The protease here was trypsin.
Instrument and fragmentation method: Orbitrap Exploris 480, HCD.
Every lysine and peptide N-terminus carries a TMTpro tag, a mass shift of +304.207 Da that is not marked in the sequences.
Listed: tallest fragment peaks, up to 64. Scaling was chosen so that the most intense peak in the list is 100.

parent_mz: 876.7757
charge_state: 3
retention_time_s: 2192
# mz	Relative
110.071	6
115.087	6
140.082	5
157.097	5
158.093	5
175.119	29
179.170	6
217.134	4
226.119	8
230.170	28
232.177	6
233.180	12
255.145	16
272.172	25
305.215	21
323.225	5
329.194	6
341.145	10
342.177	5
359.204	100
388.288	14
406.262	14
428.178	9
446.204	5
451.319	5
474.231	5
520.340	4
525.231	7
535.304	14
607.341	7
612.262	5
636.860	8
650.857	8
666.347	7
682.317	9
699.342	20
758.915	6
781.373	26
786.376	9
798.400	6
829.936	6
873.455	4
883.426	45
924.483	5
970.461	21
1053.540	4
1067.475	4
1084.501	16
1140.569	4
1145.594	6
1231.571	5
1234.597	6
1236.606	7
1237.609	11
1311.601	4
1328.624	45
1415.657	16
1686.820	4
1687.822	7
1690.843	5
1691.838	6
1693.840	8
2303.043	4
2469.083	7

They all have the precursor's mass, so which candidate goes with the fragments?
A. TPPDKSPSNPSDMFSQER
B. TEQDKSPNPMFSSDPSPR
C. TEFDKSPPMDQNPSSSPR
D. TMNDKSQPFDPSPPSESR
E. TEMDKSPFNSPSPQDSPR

E, namely TEMDKSPFNSPSPQDSPR. Matched b and y ions by option: 2 for A, 5 for B, 5 for C, 2 for D and 21 for E.

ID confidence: firm, 99%
Peak assignments:
| m/z | ion |
|---|---|
| 158.093 | y1-NH3 |
| 175.119 | y1 |
| 226.119 | internal PQ |
| 255.145 | y2-NH3 |
| 272.172 | y2 |
| 305.215 | tag ion |
| 341.145 | internal PQD |
| 342.177 | y3-NH3 |
| 359.204 | y3 |
| 406.262 | b1 |
| 428.178 | internal SPQD |
| 446.204 | internal SPFN |
| 474.231 | y4 |
| 520.340 | internal KS |
| 525.231 | internal PSPQD |
| 535.304 | b2 |
| 607.341 | b5 2+ |
| 612.262 | internal PSPQDS |
| 650.857 | b6 2+ |
| 666.347 | b3 |
| 682.317 | y6-NH3 |
| 699.342 | y6 |
| 781.373 | b4 |
| 786.376 | y7 |
| 829.936 | b9 2+ |
| 873.455 | b10 2+ |
| 883.426 | y8 |
| 924.483 | y14 2+ |
| 970.461 | y9 |
| 1067.475 | y10-NH3 |
| 1084.501 | y10 |
| 1231.571 | y11 |
| 1311.601 | y12-NH3 |
| 1328.624 | y12 |
| 1415.657 | y13 |